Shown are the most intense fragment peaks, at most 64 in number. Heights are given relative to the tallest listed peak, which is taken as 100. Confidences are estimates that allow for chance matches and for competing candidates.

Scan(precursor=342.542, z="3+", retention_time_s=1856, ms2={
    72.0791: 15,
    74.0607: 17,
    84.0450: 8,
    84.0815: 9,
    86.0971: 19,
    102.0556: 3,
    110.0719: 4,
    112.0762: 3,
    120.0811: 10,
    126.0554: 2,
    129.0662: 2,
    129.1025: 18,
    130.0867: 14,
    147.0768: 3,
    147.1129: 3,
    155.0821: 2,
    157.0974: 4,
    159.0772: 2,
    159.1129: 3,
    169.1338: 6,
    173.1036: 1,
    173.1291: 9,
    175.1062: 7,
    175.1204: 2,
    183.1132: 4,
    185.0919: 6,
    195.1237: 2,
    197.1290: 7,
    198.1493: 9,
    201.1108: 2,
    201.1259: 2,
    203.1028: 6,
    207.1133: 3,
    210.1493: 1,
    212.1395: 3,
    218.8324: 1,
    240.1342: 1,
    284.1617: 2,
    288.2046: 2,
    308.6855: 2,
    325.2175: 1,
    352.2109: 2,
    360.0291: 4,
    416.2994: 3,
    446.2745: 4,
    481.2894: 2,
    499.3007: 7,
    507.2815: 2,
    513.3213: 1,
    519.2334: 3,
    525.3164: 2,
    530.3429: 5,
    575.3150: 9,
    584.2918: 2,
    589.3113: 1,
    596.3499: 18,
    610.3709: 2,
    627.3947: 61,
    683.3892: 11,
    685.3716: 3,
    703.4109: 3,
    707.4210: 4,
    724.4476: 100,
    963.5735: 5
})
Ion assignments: 72.0791 V immonium; 74.0607 y1^2+; 84.0815 K-NH3 immonium; 86.0971 L/I immonium; 129.1025 y1-H2O; 130.0867 y1-NH3; 147.1129 y1; 169.1338 int(VP-CO); 173.1291 int(TV-CO); 175.1062 a2; 183.1132 int(TV-H2O); 185.0919 b2-H2O; 197.1290 int(VP); 201.1259 int(TV); 203.1028 b2; 284.1617 b3-H2O; 416.2994 y3; 481.2894 int(PNLR); 530.3429 y4; 610.3709 y5-NH3; 627.3947 y5; 707.4210 y6-NH3; 724.4476 y6
Likeliest peptide: TTVPPNLRK
Conf.: 0.99
Modifications: none; Molecular formula: C45H80N14O13; Calculated monoisotopic mass: 1024.6029 Da; Explained intensity: 67%; Bond coverage: 6 of 8; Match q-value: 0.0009; Protein match: Interleukin enhancer-binding factor 2 (ILF2, Q12905); Location: 178-186; Species: Homo sapiens; Observed mass: 1024.604 Da; Residues the ladder does not order: L7-R8

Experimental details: Taxon: Homo sapiens. The sample: extract: MHC class I immunoprecipitated peptides. The peptides were analyzed without enzymatic digestion. Acquired on orbitrap.